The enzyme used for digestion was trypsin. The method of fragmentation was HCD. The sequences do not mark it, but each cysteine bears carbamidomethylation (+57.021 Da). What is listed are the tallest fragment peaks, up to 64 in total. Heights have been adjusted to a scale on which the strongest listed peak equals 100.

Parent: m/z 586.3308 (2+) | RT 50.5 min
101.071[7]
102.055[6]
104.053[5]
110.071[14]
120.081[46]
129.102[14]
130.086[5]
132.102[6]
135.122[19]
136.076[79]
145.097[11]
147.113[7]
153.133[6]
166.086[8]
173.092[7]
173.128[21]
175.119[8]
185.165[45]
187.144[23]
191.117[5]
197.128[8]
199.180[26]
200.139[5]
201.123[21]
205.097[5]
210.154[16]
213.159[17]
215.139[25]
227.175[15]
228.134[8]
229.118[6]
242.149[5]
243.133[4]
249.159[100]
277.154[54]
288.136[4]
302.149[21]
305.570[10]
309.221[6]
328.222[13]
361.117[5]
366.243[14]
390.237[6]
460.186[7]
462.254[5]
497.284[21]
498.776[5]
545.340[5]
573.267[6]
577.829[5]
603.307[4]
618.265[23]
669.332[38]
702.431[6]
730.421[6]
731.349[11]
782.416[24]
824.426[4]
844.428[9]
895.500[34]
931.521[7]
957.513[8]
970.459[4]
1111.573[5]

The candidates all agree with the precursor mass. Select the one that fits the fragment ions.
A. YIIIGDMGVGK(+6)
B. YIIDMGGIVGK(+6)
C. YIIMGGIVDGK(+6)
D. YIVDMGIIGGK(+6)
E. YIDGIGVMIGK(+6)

It is A, YIIIGDMGVGK(+6). b and y ions matched in the spectrum: 10 for A, 7 for B, 6 for C, 4 for D and 4 for E.

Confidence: 0.99
Assignments: 249.159 a2, 136.076 imm(Y), 277.154 b2, 669.332 y7, 895.500 y9, 199.180 int II-CO, 782.416 y8, 497.284 y5, 135.122 y1-H2O, 210.154 y2, 227.175 int II, 366.243 y4, 309.221 y3, 153.133 y1, 390.237 b3, 104.053 imm(M), 361.117 int GDMG, 288.136 int MGV